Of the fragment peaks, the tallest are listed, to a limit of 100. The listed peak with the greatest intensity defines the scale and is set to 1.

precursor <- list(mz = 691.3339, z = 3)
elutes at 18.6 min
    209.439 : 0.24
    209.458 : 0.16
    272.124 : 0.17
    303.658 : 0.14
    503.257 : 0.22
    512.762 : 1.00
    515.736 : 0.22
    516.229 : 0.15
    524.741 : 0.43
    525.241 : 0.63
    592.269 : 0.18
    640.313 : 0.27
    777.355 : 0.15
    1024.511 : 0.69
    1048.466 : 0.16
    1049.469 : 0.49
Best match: AMHRELQSALDDVESGSAR (60%)
Neutral mass: 2070.980 Da
Peak annotations: b9++ = 512.762; y10-H2O++ = 515.736; y10-NH3++ = 516.229; y10++ = 524.741; b9 = 1024.511

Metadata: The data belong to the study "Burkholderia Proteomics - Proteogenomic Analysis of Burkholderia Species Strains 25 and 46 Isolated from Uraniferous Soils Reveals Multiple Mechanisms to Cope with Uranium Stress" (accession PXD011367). Organism(s): Burkholderia sp. H5.7(2011). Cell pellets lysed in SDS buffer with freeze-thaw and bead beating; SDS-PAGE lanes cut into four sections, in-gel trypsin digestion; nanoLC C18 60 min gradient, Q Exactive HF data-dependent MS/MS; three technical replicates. Sample details: strain: SRS-46; genome: SAMN08567954; material: cells; treatment: untreated (no uranium); dose: 0 µM uranium; time: 1 day; medium: 4 M medium with 0.04% yeast extract. Protease used: trypsin.